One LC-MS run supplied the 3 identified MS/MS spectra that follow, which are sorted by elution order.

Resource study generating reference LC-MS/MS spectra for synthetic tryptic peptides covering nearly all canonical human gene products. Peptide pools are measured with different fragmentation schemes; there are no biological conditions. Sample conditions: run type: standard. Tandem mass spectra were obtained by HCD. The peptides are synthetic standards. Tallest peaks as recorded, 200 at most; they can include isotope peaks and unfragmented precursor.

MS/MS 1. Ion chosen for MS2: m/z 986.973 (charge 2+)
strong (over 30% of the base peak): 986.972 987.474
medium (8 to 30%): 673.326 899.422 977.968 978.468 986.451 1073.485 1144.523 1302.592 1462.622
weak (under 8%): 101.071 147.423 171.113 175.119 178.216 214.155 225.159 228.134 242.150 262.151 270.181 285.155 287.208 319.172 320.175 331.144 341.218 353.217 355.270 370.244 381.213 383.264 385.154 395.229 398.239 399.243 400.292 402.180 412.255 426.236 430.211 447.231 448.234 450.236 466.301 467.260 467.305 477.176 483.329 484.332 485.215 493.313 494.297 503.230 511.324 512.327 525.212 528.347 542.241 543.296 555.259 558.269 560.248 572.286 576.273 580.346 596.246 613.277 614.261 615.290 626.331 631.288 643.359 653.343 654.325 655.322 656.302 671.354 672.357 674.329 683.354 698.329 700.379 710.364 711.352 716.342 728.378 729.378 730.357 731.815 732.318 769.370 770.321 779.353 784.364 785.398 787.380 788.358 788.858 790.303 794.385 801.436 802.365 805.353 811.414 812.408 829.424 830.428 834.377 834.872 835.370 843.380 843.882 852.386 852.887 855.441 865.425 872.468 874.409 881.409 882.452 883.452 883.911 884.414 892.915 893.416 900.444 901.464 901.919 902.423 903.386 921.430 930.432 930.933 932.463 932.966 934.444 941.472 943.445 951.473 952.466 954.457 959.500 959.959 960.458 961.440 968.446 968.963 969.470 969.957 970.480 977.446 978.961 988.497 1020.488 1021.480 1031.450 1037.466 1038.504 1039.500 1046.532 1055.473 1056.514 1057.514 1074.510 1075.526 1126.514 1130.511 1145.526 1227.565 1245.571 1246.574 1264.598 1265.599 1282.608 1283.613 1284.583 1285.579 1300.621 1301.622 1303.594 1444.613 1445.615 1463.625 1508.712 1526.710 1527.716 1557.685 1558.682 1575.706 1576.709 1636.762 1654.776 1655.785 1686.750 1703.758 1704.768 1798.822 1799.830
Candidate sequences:
1) LGVQLC(cam)GTASSPEPEQGSR (99%)
Mods: carbamidomethylation on C6
Elemental formula: C80H133N25O31S
Explained intensity: 85%
Residues whose order the peaks leave open: none
Assigned peaks: 175.12 (y1 +R), 262.15 (y2 +S), 319.17 (y3 +G), 447.23 (y4 +Q), 576.27 (y5 +E), 673.33 (y6 +P), 802.37 (y7 +E), 899.42 (y8 +P), 1073.49 (y10 +SS), 1144.52 (y11 +A), 1245.57 (y12 +T), 1302.59 (y13 +G), 1462.62 (y14 +C(cam)), 731.82 (y14++), 1575.71 (y15 +L), 788.36 (y15++), 1703.76 (y16 +Q), 852.39 (y16++), 901.92 (y17++ +V), 930.43 (y18++ +G), 171.11 (b2 +LG), 270.18 (b3 +V), 398.24 (b4 +Q), 511.32 (b5 +L), 671.35 (b6 +C(cam)), 728.38 (b7 +G), 829.42 (b8 +T), 1300.62 (b13), 1526.71 (b15 +PE), 1654.78 (b16 +Q), 1798.82 (b18 +GS), 656.30 (y6-NH3), 784.36 (y7-H2O), 881.41 (y8-H2O), 968.45 (y9-H2O), 485.22 (y9-NH3++), 1055.47 (y10-H2O), 1126.51 (y11-H2O), 1227.57 (y12-H2O), 1284.58 (y13-H2O), 1444.61 (y14-H2O), 1557.69 (y15-H2O), 779.35 (y15-H2O++), 1686.75 (y16-NH3), 843.38 (y16-H2O++), 892.92 (y17-H2O++), 893.42 (y17-NH3++), 921.43 (y18-H2O++), 381.21 (b4-NH3), 493.31 (b5-H2O), 494.30 (b5-NH3), 653.34 (b6-H2O), 654.33 (b6-NH3), 710.36 (b7-H2O), 711.35 (b7-NH3), 811.41 (b8-H2O), 882.45 (b9-H2O), 1056.51 (b11-H2O), 1282.61 (b13-H2O), 1508.71 (b15-H2O), 1636.76 (b16-H2O), 370.24 (a4), 483.33 (a5), 643.36 (a6), 700.38 (a7), 977.97 (p-H2O++), 986.97 (p++), 214.16 (internal-QL-CO), 228.13 (internal-VQ), 242.15 (internal-QL), 285.16 (internal-GVQ), 331.14 (internal-LC(cam)G), 341.22 (internal-VQL), 402.18 (internal-QLC(cam)), 101.07 (immonium Q), 320.18 (y3 13C), 399.24 (b4 13C), 448.23 (y4 13C), 484.33 (a5 13C), 512.33 (b5 13C), 672.36 (b6 13C), 674.33 (y6 13C), 729.38 (b7 13C), 732.32 (y14++ 13C), 788.86 (y15++ 13C), 830.43 (b8 13C), 843.88 (y16-H2O++ 13C), 852.89 (y16++ 13C), 883.45 (b9-H2O 13C), 902.42 (y17++ 13C), 930.93 (y18++ 13C), 978.47 (p-H2O++ 13C), 978.96 (p-H2O++ 13C2), 987.47 (p++ 13C), 1057.51 (b11-H2O 13C), 1145.53 (y11 13C), 1246.57 (y12 13C), 1283.61 (b13-H2O 13C), 1285.58 (y13-H2O 13C), 1301.62 (b13 13C), 1303.59 (y13 13C), 1445.62 (y14-H2O 13C), 1463.63 (y14 13C), 1527.72 (b15 13C), 1558.68 (y15-H2O 13C), 1576.71 (y15 13C), 1655.79 (b16 13C), 1704.77 (y16 13C), 1799.83 (b18 13C)

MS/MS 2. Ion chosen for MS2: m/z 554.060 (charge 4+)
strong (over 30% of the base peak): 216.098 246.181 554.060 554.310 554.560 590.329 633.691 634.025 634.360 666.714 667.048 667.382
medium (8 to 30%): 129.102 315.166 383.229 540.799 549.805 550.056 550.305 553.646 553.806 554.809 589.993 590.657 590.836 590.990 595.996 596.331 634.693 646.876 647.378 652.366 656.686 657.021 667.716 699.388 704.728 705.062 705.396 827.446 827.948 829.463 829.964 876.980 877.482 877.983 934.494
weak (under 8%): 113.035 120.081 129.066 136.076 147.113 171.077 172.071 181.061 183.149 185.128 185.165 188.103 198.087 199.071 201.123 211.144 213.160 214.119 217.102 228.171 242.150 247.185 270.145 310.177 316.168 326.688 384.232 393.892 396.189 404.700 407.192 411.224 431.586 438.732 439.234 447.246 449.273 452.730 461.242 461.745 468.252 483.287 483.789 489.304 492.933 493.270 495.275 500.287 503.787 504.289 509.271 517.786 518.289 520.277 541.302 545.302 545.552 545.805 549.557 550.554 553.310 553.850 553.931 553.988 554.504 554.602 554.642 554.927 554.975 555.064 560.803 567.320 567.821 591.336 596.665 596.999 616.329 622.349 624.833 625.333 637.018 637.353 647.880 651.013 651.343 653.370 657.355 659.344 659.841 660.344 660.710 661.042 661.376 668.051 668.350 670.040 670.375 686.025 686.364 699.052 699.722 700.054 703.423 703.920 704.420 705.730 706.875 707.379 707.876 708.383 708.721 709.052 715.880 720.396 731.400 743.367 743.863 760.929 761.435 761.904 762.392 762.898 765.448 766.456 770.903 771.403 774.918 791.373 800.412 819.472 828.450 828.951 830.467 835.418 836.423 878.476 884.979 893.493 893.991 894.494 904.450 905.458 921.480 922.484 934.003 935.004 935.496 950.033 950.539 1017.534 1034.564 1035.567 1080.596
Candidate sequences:
1) TNVIQHDLLVDSLIYKDVK (99%)
Mods: none
Elemental formula: C100H165N25O31
Explained intensity: 76%
Residues whose order the peaks leave open: K16-D17
Assigned peaks: 147.11 (y1 +K), 246.18 (y2 +V), 489.30 (y4 +KD), 652.37 (y5 +Y), 326.69 (y5++), 765.45 (y6 +I), 383.23 (y6++), 483.29 (y8++ +SL), 1080.60 (y9 +D), 540.80 (y9++), 590.33 (y10++ +V), 393.89 (y10+++), 646.88 (y11++ +L), 431.59 (y11+++), 703.42 (y12++ +L), 760.93 (y13++ +D), 829.46 (y14++ +H), 893.49 (y15++ +Q), 596.00 (y15+++), 950.03 (y16++ +I), 633.69 (y16+++), 666.71 (y17+++ +V), 500.29 (y17++++), 704.73 (y18+++ +N), 216.10 (b2 +TN), 315.17 (b3 +V), 404.70 (b7++), 921.48 (b8 +L), 461.24 (b8++), 1034.56 (b9 +L), 517.79 (b9++), 567.32 (b10++ +V), 624.83 (b11++ +D), 668.35 (b12++ +S), 656.69 (b17+++), 129.10 (y1-H2O), 228.17 (y2-H2O), 884.98 (y15-NH3++), 198.09 (b2-H2O), 199.07 (b2-NH3), 411.22 (b4-NH3), 791.37 (b7-NH3), 396.19 (b7-NH3++), 904.45 (b8-NH3), 452.73 (b8-NH3++), 1017.53 (b9-NH3), 509.27 (b9-NH3++), 659.34 (b12-H2O++), 715.88 (b13-H2O++), 188.10 (a2), 549.56 (p-H2O++++), 549.81 (p-NH3++++), 554.06 (p++++), 185.17 (internal-VI-CO), 201.12 (internal-SL), 213.16 (internal-VI), 214.12 (internal-NV), 242.15 (internal-IQ), 407.19 (internal-YKD), 520.28 (internal-IYKD), 136.08 (immonium Y), 217.10 (b2 13C), 247.19 (y2 13C), 316.17 (b3 13C), 461.75 (b8++ 13C), 483.79 (y8++ 13C), 518.29 (b9++ 13C), 541.30 (y9++ 13C), 550.06 (p-NH3++++ 13C), 550.31 (p-NH3++++ 13C2), 550.55 (p-NH3++++ 13C3), 554.31 (p++++ 13C), 554.56 (p++++ 13C2), 554.81 (p++++ 13C3), 567.82 (b10++ 13C), 596.33 (y15+++ 13C), 596.67 (y15+++ 13C2), 597.00 (y15+++ 13C3), 625.33 (b11++ 13C), 634.03 (y16+++ 13C), 634.36 (y16+++ 13C2), 634.69 (y16+++ 13C3), 647.38 (y11++ 13C), 647.88 (y11++ 13C2), 653.37 (y5 13C), 657.02 (b17+++ 13C), 657.36 (b17+++ 13C2), 659.84 (b12-H2O++ 13C), 660.34 (b12-H2O++ 13C2), 667.05 (y17+++ 13C), 667.38 (y17+++ 13C2), 667.72 (y17+++ 13C3), 703.92 (y12++ 13C), 704.42 (y12++ 13C2), 705.06 (y18+++ 13C), 705.40 (y18+++ 13C2), 705.73 (y18+++ 13C3), 761.44 (y13++ 13C), 766.46 (y6 13C), 829.96 (y14++ 13C), 830.47 (y14++ 13C2), 893.99 (y15++ 13C), 894.49 (y15++ 13C2), 905.46 (b8-NH3 13C), 922.48 (b8 13C), 950.54 (y16++ 13C), 1035.57 (b9 13C)

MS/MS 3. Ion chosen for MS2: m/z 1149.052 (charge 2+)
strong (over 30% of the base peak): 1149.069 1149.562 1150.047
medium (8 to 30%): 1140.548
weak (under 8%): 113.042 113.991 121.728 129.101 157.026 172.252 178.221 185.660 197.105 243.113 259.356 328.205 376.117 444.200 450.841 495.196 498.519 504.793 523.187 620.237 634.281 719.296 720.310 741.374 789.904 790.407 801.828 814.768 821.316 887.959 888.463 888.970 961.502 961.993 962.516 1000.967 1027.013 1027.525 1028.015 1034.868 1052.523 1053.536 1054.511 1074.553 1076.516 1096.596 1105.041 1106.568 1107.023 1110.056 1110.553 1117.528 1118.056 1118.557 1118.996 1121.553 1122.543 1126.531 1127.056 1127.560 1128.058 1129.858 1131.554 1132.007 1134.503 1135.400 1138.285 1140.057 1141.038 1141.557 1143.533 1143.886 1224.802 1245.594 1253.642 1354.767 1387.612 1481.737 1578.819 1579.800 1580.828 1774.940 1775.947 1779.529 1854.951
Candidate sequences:
1) EDMFPVPTSQIPDVHFFYK (90%)
Mods: none
Elemental formula: C109H153N23O30S
Explained intensity: 11%
Residues whose order the peaks leave open: E1-D2, T8-I11, P12-V14, H15-K19
Assigned peaks: 741.37 (y5), 1052.52 (y8 +PDV), 1481.74 (y12), 1578.82 (y13 +P), 789.90 (y13++), 1774.94 (y15 +PV), 887.96 (y15++), 961.50 (y16++ +F), 1027.01 (y17++ +M), 376.12 (b3 +EDM), 523.19 (b4 +F), 620.24 (b5 +P), 719.30 (b6 +V), 1245.59 (b11), 129.10 (y1-H2O), 1140.06 (p-H2O++), 790.41 (y13++ 13C), 888.46 (y15++ 13C), 888.97 (y15++ 13C2), 1053.54 (y8 13C), 1775.95 (y15 13C)